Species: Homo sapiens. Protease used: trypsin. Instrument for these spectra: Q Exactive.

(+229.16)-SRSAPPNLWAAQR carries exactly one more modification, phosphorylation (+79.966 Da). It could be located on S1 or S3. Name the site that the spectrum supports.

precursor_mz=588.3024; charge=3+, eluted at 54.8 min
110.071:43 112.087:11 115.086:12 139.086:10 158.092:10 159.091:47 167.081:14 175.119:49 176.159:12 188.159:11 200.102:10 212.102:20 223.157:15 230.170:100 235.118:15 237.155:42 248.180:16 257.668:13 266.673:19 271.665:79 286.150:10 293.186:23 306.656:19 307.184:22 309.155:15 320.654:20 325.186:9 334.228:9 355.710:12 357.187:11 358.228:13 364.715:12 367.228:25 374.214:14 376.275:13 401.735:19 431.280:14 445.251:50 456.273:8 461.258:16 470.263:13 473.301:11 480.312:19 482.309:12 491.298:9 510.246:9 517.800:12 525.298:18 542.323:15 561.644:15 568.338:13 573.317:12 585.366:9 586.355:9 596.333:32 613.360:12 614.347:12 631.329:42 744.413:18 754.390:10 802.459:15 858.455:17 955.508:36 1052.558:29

It is on S3, making the peptide (+229.16)-SRS(+79.97)APPNLWAAQR. Ion(s) b2^2 at 237.155 and b2 at 473.301: match for S3, no match for S1.

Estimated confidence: 99%
Identified fragments:
112.087  immonium R-NH3
158.092  y1-NH3
159.091  immonium W
175.119  y1
200.102  internal AQ
212.102  internal PN
230.170  intact tag
237.155  b2^2
271.665  b3-H3PO4^2
286.150  y2-NH3
307.184  b4-H3PO4^2
309.155  internal PPN
320.654  b3^2
325.186  internal PNL
355.710  b5-H3PO4^2
357.187  y3-NH3
374.214  y3
445.251  y4
456.273  b2-NH3
461.258  b7-H3PO4^2
473.301  b2
510.246  b7^2
517.800  b8-H3PO4^2
542.323  b3-H3PO4
613.360  b4-H3PO4
631.329  y5
744.413  y6
858.455  y7
955.508  y8
1052.558  y9